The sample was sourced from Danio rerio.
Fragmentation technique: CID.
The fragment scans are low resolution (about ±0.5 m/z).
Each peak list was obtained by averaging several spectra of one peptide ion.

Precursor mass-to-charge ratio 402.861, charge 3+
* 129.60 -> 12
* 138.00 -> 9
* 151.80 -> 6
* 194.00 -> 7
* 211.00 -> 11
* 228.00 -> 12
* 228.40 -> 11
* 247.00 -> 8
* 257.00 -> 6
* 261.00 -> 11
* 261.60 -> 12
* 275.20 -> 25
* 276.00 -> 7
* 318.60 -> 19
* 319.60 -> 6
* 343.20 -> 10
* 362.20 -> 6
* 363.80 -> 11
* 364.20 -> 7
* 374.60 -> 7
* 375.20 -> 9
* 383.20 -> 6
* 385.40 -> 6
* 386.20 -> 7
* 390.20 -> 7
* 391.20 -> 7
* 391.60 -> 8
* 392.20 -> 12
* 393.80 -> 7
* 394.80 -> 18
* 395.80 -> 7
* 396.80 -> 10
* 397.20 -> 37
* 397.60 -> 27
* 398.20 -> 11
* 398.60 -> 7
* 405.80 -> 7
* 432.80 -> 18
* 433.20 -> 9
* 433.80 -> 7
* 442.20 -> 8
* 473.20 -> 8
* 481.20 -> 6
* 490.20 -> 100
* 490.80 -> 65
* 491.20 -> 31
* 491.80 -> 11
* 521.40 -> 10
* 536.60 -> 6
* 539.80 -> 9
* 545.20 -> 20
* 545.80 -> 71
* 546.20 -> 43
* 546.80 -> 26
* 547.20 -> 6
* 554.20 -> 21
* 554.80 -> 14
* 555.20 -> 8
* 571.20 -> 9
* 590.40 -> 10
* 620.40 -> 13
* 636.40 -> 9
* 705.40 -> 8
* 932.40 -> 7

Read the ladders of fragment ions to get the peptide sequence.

Precursor (3+) at m/z 402.861: neutral mass 1205.561 Da.

y fragments, read from the C-terminus, starting with one water and one proton (19.018):
y2 275.20: +256.18 = a gap consistent with K/Q + K/Q
y3 390.20: +115.00 = D
y4 521.40: +131.20 = M
y5 636.40: +115.00 = D
How far from the last y ion to MH+? 570.17 = a gap, not read here

b series (read from the N-terminus; start 1.007, a proton):
b2 228.00: +226.99 = a gap consistent with A + R, or K/Q + V, or L/I + N
b3 343.20: +115.20 = D
b4 442.20: +99.00 = V
b5 571.20: +129.00 = E
b? 932.40: +361.20 = a gap, not read here
From the final b ion to the full peptide (MH+, water subtracted): 256.16 = a gap consistent with K/Q + K/Q

Partial sequence: [gap 226.99]DVEDMD[gap 256.18].

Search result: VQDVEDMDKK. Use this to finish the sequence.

VQ accounts for the 226.99 gap (calc. 227.127).
KK accounts for the 256.18 gap (calc. 256.190).
Calculated mass 1205.560 Da; observed 1205.561 Da.

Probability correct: 99%
Identified fragments: 228.00 = b(2) | 275.20 = y(2) | 318.60 = y(5)++ | 343.20 = b(3) | 383.20 = y(6)++ | 390.20 = y(3) | 397.20 = p-H2O+++ | 432.80 = y(7)++ | 442.20 = b(4) | 490.20 = y(8)++ | 521.40 = y(4) | 554.20 = y(9)++ | 571.20 = b(5) | 636.40 = y(5) | 932.40 = b(8)